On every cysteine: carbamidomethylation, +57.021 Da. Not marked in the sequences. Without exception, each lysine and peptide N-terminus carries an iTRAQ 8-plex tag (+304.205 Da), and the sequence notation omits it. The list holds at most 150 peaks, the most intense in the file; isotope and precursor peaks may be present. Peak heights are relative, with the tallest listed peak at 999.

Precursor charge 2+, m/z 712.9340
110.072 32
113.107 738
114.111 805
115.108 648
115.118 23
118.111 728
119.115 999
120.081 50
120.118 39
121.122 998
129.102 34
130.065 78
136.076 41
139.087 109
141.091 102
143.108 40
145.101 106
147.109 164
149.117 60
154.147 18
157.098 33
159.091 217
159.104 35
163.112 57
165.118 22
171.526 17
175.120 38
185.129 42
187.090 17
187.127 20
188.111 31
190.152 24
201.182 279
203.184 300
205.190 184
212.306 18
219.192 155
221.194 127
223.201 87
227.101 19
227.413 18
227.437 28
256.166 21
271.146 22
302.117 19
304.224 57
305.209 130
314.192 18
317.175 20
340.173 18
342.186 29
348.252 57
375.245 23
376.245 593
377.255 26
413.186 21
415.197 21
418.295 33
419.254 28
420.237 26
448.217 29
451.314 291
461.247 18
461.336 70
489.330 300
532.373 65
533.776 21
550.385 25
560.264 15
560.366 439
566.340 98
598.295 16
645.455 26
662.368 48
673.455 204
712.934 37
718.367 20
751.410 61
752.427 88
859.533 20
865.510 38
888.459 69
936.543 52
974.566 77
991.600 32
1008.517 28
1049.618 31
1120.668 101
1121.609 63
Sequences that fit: {"ALALWDK": "99%"}
Calculated monoisotopic mass: 1423.8649 Da
Backbone bonds with an ion: 6 of 6
Neutral mass: 1423.853 Da
Residues the ladder does not order: none
Fragment ions:
m/z 113.11: tag reporter
m/z 114.11: tag reporter
m/z 115.11: tag reporter
m/z 115.12: tag reporter
m/z 118.11: tag reporter
m/z 119.12: tag reporter
m/z 120.12: tag reporter
m/z 121.12: tag reporter
m/z 159.09: W immonium
m/z 185.13: int LA
m/z 305.21: whole tag
m/z 348.25: a1
m/z 376.25: b1
m/z 415.20: int LWD
m/z 451.31: y1
m/z 461.34: a2
m/z 489.33: b2
m/z 532.37: a3
m/z 560.37: b3
m/z 566.34: y2
m/z 645.46: a4
m/z 673.46: b4
m/z 712.93: precursor++
m/z 752.43: y3
m/z 859.53: b5
m/z 865.51: y4
m/z 936.54: y5
m/z 974.57: b6
m/z 1049.62: y6

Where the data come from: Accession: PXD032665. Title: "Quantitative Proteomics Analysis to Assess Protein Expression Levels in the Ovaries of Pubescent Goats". Derived from Capra hircus. Sample details: strain: Anhui white goat; material: ovary; itraq mix: prepubertal and pubertal ovaries. Peptides were generated by digestion with trypsin. Which instrument? Q Exactive HF.